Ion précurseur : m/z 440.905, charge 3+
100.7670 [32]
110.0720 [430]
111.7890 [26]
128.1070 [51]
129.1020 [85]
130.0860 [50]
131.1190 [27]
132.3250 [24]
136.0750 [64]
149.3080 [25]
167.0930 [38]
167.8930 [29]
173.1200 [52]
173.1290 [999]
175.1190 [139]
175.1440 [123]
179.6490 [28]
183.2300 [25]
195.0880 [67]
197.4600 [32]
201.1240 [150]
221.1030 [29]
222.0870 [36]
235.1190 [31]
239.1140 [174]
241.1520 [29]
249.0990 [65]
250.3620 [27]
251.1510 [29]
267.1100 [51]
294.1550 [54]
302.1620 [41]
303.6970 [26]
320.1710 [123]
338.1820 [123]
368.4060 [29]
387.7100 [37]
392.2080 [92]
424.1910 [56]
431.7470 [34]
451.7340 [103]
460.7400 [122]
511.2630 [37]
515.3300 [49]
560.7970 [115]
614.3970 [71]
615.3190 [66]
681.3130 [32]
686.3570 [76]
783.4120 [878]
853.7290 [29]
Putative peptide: SLVTHPATTTHR [99%]
Modified residues: none; Monoisotopic mass: 1319.6946 Da; Share of listed intensity explained: 71%; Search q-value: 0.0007; Species: Mycobacterium tuberculosis; Observed mass: 1319.693 Da
Fragment ions: 173.13 is a2; 783.41 is y7; 110.07 is Imm-H; 239.11 is internal-TH; 201.12 is b2; 175.12 is y1; 338.18 is internal-VTH; 320.17 is internal-VTH-H2O; 460.74 is y8²⁺; 560.80 is y10²⁺; 451.73 is y8-H2O²⁺; 392.21 is y7²⁺; 686.36 is y6; 615.32 is y5; 511.26 is y9²⁺; 235.12 is internal-HP; 221.10 is internal-TH-H2O

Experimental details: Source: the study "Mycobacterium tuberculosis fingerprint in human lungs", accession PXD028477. Organisms in this study: Homo sapiens and Mycobacterium tuberculosis H37Rv. Digest: trypsin. Spectra from Q Exactive HF-X.